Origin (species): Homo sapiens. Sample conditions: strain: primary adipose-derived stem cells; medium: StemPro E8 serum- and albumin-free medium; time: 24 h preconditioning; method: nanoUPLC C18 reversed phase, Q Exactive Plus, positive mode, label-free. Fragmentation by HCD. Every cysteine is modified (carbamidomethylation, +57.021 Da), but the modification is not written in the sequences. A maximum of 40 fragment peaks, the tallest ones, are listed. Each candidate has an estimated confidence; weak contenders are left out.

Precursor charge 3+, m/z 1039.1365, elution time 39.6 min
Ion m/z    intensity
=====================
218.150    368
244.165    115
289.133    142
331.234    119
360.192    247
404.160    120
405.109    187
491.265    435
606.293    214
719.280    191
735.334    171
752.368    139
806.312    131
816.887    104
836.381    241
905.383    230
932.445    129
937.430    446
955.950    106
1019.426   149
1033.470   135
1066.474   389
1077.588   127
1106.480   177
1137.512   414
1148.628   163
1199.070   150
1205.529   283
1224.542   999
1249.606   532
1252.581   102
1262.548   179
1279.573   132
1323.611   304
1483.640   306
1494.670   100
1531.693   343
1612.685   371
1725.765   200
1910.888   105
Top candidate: KCDEWSVNSVGKIECVSAETTEDCIAK
Est. probability: 99%
Modified residues: only the fixed ones
Molecular formula: C128H207N35O49S3
Calculated monoisotopic mass: 3114.3944 Da
Mass error: -2.2 ppm
Source protein: Serotransferrin (TF, P02787)
Location: 373-399
Protein's organism: Homo sapiens
Ion assignments: 218.150 y_2; 289.133 b_2; 331.234 y_3; 404.160 b_3; 405.109 internal CDE; 491.265 y_4; 606.293 y_5; 719.280 b_5; 735.334 y_6; 752.368 b_13^2; 806.312 b_6; 816.887 b_14^2; 836.381 y_7; 905.383 b_7; 937.430 y_8; 955.950 y_17^2; 1019.426 b_8; 1033.470 prec-17^3; 1066.474 y_9; 1137.512 y_10; 1199.070 y_22^2; 1205.529 b_10; 1224.542 y_11; 1262.548 b_11; 1323.611 y_12; 1483.640 y_13; 1612.685 y_14; 1725.765 y_15; 1910.888 y_17